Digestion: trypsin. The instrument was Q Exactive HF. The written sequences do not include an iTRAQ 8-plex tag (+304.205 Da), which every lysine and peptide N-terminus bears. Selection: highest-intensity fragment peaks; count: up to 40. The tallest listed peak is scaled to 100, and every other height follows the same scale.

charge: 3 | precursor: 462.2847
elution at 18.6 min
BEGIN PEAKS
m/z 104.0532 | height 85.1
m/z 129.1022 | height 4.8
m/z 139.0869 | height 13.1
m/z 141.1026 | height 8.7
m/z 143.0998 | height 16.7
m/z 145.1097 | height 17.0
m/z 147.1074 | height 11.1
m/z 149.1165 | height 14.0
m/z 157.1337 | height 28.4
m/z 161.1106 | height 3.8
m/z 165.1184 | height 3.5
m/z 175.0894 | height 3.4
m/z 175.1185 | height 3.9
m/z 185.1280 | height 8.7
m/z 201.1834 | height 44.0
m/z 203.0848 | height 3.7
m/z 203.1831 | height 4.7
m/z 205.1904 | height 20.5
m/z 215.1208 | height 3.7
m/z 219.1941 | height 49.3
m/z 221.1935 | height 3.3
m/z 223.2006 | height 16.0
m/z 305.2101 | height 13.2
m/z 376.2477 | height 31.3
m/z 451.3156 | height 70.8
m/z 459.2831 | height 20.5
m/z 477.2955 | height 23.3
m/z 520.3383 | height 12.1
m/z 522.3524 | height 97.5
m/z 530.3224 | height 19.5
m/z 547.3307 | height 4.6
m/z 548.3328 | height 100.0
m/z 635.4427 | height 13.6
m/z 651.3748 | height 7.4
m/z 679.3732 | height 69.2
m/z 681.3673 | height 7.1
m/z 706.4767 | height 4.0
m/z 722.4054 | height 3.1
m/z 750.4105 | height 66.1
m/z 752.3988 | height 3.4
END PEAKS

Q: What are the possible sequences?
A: ATAMAIAK
Confidence: very high

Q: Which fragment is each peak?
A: 104.0532 (immonium M) | 157.1337 (int(AI-CO)) | 175.0894 (int(AM-CO)) | 185.1280 (int(AI)) | 203.0848 (int(AM)) | 305.2101 (whole tag) | 376.2477 (b1) | 451.3156 (y1) | 459.2831 (b2-H2O) | 477.2955 (b2) | 520.3383 (a3) | 522.3524 (y2) | 530.3224 (b3-H2O) | 548.3328 (b3) | 635.4427 (y3) | 651.3748 (a4) | 679.3732 (b4) | 706.4767 (y4) | 750.4105 (b5)

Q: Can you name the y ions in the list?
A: y1, y2, y3 and y4.

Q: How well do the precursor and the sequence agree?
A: The mass error is -3.4 ppm, as the calculated m/z is 462.2863.